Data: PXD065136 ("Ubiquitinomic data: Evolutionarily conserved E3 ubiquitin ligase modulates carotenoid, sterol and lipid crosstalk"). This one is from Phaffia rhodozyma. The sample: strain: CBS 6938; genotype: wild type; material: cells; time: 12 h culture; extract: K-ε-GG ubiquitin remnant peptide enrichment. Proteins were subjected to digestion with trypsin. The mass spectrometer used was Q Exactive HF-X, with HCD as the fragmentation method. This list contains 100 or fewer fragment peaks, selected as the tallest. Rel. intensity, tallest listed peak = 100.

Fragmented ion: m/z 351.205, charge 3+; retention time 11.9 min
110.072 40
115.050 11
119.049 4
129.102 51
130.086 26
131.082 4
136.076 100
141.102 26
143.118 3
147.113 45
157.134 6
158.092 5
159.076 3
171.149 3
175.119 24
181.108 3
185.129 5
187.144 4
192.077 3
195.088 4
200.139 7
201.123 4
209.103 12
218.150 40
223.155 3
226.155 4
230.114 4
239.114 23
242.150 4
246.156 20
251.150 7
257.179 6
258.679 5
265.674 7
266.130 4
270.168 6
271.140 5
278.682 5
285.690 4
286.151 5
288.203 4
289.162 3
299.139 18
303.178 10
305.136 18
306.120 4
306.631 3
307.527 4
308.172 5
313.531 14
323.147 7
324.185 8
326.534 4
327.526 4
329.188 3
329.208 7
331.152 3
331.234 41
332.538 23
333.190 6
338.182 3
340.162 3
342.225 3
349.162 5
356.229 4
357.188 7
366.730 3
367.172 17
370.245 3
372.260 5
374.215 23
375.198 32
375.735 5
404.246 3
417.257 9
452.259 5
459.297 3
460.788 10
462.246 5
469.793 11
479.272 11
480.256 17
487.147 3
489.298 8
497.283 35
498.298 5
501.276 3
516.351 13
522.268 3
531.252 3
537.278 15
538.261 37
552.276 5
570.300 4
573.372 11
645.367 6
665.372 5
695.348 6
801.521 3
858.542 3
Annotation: 147.113: y1, 417.257: y3, 265.674: y4²⁺, 645.367: y5, 327.526: y8³⁺, 209.103: b2, 308.172: b3, 522.268: b5, 375.198: b7²⁺, 129.102: y1-H2O, 130.086: y1-NH3, 181.108: a2, 110.072: Imm-H
Candidates, best first:
1) AHVVDINRK 99%
Chemical formula: C45H78N16O13; Intensity explained: 22%; Cleavages seen: 8 of 8; Neutral mass: 1050.593 Da; Residues the ladder does not order: none